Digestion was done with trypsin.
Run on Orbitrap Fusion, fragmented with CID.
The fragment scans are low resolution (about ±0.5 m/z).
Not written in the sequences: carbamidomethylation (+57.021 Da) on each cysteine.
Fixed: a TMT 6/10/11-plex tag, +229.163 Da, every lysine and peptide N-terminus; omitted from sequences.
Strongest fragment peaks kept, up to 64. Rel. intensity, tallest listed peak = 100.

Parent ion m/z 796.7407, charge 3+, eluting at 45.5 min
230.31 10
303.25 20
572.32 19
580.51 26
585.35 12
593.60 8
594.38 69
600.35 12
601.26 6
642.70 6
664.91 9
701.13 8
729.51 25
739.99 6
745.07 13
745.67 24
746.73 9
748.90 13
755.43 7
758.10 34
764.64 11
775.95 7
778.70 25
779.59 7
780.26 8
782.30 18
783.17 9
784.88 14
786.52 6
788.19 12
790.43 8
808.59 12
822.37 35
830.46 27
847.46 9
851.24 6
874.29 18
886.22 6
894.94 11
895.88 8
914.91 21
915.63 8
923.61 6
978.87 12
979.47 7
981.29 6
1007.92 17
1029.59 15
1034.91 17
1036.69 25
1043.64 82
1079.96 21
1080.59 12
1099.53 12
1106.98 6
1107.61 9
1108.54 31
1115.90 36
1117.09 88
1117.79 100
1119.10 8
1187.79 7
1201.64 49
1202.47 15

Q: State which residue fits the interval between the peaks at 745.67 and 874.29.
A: A residue mass of 129.04, that of glutamate (E), matches the observed gap of 128.62.

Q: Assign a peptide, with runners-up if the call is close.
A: SGPEETKPTEEGQQEQR (0.99)

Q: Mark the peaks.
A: b15++ at 1043.64; b7++ at 594.38; y10+ at 1201.64; b11++ at 822.37; b10++ at 758.10; b6+ or y12++ at 830.46; b5+ at 729.51; y16++ at 1036.69; y6+ at 745.67; b13++ at 914.91; y2+ at 303.25; y7+ at 874.29; y15++ at 1007.92; y10+ M+1 at 1202.47; b4+ at 600.35; y13++ at 894.94; b16++ at 1107.61; y6+ M+1 at 746.73; y11++ at 780.26; b14++ at 979.47; b7+ at 1187.79; y13-H2O++ at 886.22; b12++ at 851.24

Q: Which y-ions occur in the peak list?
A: y2, y6, y7, y10, y11, y13, y15 and y16.

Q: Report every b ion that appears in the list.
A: b4, b5, b7, b10, b11, b12, b13, b14, b15 and b16.

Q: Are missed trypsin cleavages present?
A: Missed sites: 0.